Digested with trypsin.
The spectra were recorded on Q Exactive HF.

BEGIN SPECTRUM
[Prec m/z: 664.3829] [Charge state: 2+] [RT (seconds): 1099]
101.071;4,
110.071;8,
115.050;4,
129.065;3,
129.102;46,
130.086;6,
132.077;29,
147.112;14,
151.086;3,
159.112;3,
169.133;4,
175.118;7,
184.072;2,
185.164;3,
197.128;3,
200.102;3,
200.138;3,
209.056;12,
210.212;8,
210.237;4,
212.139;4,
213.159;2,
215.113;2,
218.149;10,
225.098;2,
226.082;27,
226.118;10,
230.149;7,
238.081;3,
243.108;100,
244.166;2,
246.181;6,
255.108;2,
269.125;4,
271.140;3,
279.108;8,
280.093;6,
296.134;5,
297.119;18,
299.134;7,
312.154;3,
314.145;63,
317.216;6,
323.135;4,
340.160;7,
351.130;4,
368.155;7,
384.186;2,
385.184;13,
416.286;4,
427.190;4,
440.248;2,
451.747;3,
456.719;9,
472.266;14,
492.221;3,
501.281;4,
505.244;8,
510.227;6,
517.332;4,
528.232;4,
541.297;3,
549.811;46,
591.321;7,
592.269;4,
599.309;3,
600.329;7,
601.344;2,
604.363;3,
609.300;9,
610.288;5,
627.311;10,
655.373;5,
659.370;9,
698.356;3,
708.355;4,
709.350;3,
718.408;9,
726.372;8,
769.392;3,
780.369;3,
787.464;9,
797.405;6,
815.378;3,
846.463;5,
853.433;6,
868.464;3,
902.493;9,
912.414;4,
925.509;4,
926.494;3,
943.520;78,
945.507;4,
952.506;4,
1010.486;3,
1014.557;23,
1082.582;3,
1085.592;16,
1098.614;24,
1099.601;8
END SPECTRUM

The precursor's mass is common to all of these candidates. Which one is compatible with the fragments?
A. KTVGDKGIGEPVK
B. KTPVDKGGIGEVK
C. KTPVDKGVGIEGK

The answer is B, KTPVDKGGIGEVK.

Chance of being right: 99%
Ions assigned: 147.112 -> y1; 246.181 -> y2; 659.370 -> y7; 787.464 -> y8; 902.493 -> y9; 451.747 -> y9²⁺; 501.281 -> y10²⁺; 1098.614 -> y11; 549.811 -> y11²⁺; 600.329 -> y12²⁺; 230.149 -> b2; 541.297 -> b5; 1082.582 -> b11; 591.321 -> b12²⁺; 129.102 -> y1-H2O; 130.086 -> y1-NH3; 212.139 -> b2-H2O; 440.248 -> b9-NH3²⁺; 655.373 -> prec-H2O²⁺
Another precursor seems to contribute: NQAAPQNSTVVAK, 2+, precursor 664.35. Ions: 218.149 -> y2; 243.108 -> b2; 314.145 -> b3; 317.216 -> y3; 385.184 -> b4; 416.286 -> y4; 517.332 -> y5; 604.363 -> y6; 610.288 -> b6; 718.408 -> y7; 846.463 -> y8; 912.414 -> b9; 943.520 -> y9; 1014.557 -> y10; 1085.592 -> y11